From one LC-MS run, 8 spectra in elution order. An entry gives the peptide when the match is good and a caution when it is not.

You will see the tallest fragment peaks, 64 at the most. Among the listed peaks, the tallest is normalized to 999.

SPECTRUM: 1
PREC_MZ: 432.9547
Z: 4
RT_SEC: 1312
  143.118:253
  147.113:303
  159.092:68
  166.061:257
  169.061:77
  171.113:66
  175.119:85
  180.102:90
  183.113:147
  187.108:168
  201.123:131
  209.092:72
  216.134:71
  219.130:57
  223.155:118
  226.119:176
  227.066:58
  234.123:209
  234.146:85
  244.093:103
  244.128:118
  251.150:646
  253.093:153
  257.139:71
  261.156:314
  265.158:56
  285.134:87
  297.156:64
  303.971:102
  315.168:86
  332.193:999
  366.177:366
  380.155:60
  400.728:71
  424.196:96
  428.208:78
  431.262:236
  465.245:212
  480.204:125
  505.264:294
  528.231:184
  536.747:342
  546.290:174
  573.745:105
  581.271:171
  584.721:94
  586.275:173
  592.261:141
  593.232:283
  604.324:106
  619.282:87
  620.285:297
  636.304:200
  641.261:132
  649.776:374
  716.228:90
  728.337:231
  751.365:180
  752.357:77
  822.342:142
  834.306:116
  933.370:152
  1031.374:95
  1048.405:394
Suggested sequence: IHDVTGRDC(cam)Q(deam)DVANK (more likely than not, 70%); else IHDVTGR(cit)DC(cam)QDVANK (less likely, 5%)
Fragment matches, assuming the first:
143.118 → VA-CO internal
147.113 → y1
171.113 → VA internal
183.113 → VT-H2O internal
201.123 → VT internal
216.134 → y4++
223.155 → a2
244.128 → y2-NH3
251.150 → b2
253.093 → HD internal
261.156 → y2
315.168 → y3-NH3
332.193 → y3
366.177 → b3
431.262 → y4
465.245 → b4
528.231 → b14+++
546.290 → y5
573.745 → y10-NH3++
592.261 → b10++
641.261 → b11-NH3++
649.776 → b11++
933.370 → y8-NH3

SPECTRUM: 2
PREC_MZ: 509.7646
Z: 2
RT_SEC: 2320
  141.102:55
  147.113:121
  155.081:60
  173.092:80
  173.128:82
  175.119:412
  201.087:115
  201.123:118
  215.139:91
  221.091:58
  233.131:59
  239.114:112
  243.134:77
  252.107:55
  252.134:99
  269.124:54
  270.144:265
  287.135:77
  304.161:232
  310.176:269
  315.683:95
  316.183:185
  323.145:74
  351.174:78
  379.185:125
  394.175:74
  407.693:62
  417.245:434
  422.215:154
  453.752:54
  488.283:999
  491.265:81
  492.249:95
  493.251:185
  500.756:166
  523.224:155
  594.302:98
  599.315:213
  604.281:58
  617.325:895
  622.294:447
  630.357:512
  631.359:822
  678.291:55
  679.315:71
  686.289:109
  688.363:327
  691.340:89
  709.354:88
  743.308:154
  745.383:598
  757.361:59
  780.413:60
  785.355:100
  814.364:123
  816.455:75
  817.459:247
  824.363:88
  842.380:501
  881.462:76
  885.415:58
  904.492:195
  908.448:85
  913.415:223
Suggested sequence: HTLLEDYK (about even, 40%)
Fragment matches:
147.113 → y1
239.114 → b2
310.176 → y2
500.756 → precursor-H2O++
691.340 → b6-H2O
709.354 → b6
780.413 → y6
881.462 → y7

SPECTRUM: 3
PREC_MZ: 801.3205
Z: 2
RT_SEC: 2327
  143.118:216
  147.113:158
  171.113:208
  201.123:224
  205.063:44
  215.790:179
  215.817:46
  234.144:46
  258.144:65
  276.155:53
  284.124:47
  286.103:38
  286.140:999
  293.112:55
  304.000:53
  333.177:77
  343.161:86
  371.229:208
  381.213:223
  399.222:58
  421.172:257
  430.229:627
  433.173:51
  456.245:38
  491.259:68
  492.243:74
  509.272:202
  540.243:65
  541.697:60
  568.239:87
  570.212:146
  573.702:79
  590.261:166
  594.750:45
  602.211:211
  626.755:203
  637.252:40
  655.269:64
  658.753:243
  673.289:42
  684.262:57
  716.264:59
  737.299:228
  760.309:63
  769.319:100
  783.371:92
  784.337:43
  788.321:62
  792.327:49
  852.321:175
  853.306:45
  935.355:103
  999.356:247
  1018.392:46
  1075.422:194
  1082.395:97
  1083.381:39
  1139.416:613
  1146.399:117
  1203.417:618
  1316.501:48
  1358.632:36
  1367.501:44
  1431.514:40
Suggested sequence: GLDIGM(diox)MDM(ox)C(cam)PGEK (about even, 45%); else GLDIGMM(diox)DM(ox)C(cam)PGEK (about even, 40%)
From protein: peptidylprolyl isomerase (FKBP7, F6RD06)
Fragment matches, assuming the first:
143.118 → a2
147.113 → y1
171.113 → b2
258.144 → a3
276.155 → y2
284.124 → PGE internal
286.140 → b3
333.177 → y3
371.229 → a4
381.213 → b4-H2O
399.222 → b4
430.229 → y4
456.245 → b5
541.697 → y9-CH4SO++
570.212 → y10-CH4SO++
573.702 → y9++
590.261 → y5
602.211 → y10++
626.755 → y11-CH4SO++
658.753 → y11++
684.262 → y12-CH4SO++
716.264 → y12++
737.299 → y6
769.319 → precursor-CH4SO++
788.321 → y7-CH4SO
852.321 → y7
1082.395 → y9-CH4SO
1139.416 → y10-CH4SO
1146.399 → y9
1203.417 → y10
1316.501 → y11
1431.514 → y12

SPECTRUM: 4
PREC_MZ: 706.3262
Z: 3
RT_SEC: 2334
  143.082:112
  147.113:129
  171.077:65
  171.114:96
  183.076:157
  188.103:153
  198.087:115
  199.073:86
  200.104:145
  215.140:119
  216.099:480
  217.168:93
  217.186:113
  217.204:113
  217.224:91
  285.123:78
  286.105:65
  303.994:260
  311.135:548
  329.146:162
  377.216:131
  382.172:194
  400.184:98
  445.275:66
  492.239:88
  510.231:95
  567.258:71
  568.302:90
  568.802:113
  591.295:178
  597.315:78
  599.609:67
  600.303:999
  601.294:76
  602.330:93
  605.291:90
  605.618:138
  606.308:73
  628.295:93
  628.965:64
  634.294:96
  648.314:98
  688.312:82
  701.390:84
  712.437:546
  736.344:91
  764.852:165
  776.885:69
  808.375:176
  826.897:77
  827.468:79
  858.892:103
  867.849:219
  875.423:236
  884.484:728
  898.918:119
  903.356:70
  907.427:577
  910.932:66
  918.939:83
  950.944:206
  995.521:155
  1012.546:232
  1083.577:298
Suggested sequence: NTSPTSGPEHDM(ox)QILDTTR isolated at M+1 (highly likely, 85%); else NTSPTSGP(ox)EHDMQILDTTR isolated at M+1 (less likely, 5%)
Elemental formula: C85H138N26O35S; Explained intensity: 33%; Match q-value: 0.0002; From protein: E3 ubiquitin-protein ligase RNF213 (LOC509283, A0A3Q1LV49)
Fragment matches, assuming the first:
188.103 → a2
198.087 → b2-H2O
199.073 → b2-NH3
216.099 → b2
285.123 → b3-H2O
286.105 → b3-NH3
377.216 → y3
382.172 → b4-H2O
400.184 → b4
492.239 → y4
634.294 → y17+++
701.390 → y6-NH3
736.344 → y12++
764.852 → y13++
808.375 → y14++
826.897 → y15-CH4SO++
858.892 → y15++
875.423 → y16-CH4SO++
898.918 → y16-NH3++
907.427 → y16++
918.939 → y17-CH4SO++
950.944 → y17++

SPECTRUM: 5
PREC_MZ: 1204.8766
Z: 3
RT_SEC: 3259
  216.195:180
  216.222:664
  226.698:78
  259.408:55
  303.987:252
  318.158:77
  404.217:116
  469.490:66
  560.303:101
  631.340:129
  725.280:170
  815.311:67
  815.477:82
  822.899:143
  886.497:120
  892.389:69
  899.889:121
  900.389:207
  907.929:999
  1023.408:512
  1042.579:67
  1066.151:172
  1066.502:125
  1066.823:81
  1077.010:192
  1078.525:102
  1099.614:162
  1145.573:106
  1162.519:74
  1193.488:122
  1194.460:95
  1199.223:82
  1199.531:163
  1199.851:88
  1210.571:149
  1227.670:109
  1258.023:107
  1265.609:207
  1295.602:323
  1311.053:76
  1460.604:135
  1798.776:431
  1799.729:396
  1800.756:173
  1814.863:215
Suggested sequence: GSEGSP(ox)GHP(ox)GQP(ox)GPP(ox)GP(ox)PGAP(ox)GPC(cam)C(cam)GAGGVAAIAGVGAEK (less likely, 20%); else GSEGSP(ox)GHP(ox)GQP(ox)GP(ox)PGPP(ox)GAP(ox)GPC(cam)C(cam)GAGGVAAIAGVGAEK (less likely, 20%)
Fragment matches, assuming the first:
404.217 → y4
560.303 → y6
631.340 → y7
725.280 → b8
815.477 → y9
822.899 → y18++
886.497 → y10
899.889 → b20++
900.389 → b20++ 13C
907.929 → y20++
1023.408 → b11
1042.579 → y12
1077.010 → y24++
1099.614 → y13
1193.488 → b13
1210.571 → y27++
1227.670 → y15
1295.602 → y29++
1460.604 → b16
1798.776 → b20
1814.863 → y20

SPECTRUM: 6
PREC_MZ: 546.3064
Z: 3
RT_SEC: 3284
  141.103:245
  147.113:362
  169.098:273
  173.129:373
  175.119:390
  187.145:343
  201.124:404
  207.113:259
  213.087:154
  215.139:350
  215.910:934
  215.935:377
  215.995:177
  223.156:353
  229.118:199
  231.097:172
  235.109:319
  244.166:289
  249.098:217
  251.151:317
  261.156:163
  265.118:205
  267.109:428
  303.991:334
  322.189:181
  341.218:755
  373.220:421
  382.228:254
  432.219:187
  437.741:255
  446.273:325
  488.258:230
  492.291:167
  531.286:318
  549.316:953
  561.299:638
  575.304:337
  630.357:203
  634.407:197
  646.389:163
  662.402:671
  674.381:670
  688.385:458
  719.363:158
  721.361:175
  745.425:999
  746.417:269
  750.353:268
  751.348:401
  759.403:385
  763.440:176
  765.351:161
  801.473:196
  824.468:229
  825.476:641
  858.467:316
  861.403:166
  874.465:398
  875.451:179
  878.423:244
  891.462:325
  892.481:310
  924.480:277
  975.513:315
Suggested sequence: HLAGLGLTEAIDK(cam)NK (more likely than not, 75%)
Fragment matches:
147.113 → y1
223.156 → a2
251.151 → b2
261.156 → y2
322.189 → b3
341.218 → GLGL internal
373.220 → y6++
382.228 → b8++
437.741 → y7++
446.273 → y3
488.258 → y8++
492.291 → b5
549.316 → b6
561.299 → y4
634.407 → a7
662.402 → b7
674.381 → y5
745.425 → y6
763.440 → b8
874.465 → y7
892.481 → b9
975.513 → y8

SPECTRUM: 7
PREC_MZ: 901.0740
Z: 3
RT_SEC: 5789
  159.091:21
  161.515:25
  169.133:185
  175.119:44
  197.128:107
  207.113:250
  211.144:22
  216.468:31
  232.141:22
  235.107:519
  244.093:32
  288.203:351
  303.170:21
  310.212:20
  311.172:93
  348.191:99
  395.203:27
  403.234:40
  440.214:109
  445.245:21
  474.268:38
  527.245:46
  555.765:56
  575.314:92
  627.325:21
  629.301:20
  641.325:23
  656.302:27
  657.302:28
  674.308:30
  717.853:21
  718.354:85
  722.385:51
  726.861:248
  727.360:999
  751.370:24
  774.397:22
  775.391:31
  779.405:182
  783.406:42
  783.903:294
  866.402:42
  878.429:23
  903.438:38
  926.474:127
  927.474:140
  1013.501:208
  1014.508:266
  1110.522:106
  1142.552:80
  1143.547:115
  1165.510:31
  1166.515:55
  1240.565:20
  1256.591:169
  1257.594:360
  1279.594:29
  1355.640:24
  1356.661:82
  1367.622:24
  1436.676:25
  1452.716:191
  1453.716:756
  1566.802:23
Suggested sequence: VFHATAFEWDTDGNPFDQDIYGR (highly likely, 90%)
Elemental formula: C123H165N31O39; Precursor error: +4.5 ppm; Explained intensity: 6%; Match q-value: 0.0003; From protein: Serpin H1 (SERPINH1, Q2KJH6)
Fragment matches:
159.091 → imm(W)
175.119 → y1
232.141 → y2
395.203 → y3
555.765 → y9++
627.325 → b6
751.370 → y6
774.397 → b7
866.402 → y7
903.438 → b8
1110.522 → y9

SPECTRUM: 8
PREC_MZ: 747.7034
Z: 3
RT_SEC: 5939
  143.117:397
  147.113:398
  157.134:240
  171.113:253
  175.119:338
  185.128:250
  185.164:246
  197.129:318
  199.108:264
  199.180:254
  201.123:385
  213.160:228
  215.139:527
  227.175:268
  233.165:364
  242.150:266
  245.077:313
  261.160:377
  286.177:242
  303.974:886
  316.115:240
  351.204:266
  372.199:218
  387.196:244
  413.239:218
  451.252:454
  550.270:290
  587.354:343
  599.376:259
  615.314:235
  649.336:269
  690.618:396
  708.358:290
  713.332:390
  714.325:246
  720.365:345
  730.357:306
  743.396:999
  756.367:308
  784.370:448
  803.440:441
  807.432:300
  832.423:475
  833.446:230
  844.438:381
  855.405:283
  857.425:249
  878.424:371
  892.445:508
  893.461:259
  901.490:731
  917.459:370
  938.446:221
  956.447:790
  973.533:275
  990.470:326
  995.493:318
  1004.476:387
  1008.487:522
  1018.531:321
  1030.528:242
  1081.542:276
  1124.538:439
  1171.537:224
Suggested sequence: QPAVPESLADYITAAYVEM(ox)R isolated at M+1 (highly likely, 90%)
Elemental formula: C99H154N24O33S; Explained intensity: 21%; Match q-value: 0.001; From protein: DNA replication licensing factor MCM7 (MCM7, Q3ZBH9)
Fragment matches:
175.119 → y1
387.196 → y3-CH4SO
550.270 → y4
649.336 → y5-CH4SO
713.332 → y5
720.365 → y6-CH4SO
784.370 → y6
855.405 → y7
893.461 → b9
938.446 → y8-H2O
956.447 → y8
990.470 → b10-H2O
1008.487 → b10

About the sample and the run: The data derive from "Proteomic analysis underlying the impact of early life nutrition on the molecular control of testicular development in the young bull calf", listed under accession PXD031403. The sample is from Bos taurus. Sample conditions: material: testes parenchyma. The protease here was trypsin. Fragmentation was carried out by HCD, with Q Exactive as the instrument.